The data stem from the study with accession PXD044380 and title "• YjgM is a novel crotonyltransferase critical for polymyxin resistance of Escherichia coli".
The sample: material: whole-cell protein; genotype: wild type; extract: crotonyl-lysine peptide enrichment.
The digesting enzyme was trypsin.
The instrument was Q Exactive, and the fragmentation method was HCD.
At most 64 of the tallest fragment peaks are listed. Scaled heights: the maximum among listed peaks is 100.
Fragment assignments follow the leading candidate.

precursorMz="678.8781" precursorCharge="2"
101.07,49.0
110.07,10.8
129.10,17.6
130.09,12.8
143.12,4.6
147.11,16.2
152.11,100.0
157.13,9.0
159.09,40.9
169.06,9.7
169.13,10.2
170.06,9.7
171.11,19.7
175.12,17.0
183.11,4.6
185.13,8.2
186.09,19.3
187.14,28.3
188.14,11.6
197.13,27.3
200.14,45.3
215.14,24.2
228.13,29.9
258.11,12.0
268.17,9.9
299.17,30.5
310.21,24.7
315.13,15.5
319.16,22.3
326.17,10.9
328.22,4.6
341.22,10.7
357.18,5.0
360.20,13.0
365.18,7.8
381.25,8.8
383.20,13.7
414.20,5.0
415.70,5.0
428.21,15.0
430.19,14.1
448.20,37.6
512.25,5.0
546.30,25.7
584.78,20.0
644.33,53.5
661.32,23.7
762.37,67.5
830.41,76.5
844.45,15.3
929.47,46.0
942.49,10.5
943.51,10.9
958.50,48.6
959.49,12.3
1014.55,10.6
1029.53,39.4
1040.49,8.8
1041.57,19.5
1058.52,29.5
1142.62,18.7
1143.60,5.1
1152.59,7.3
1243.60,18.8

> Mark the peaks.
- 762.37: y7
- 958.50: y8
- 1029.53: y9
- 187.14: a2
- 197.13: b2-H2O
- 546.30: y5
- 310.21: b3-H2O
- 215.14: b2
- 661.32: y6
- 1142.62: y10
- 175.12: y1
- 360.20: y3
- 381.25: b4-H2O
- 328.22: b3

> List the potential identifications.
1. ITLAK(cr)TDSVANR, 90%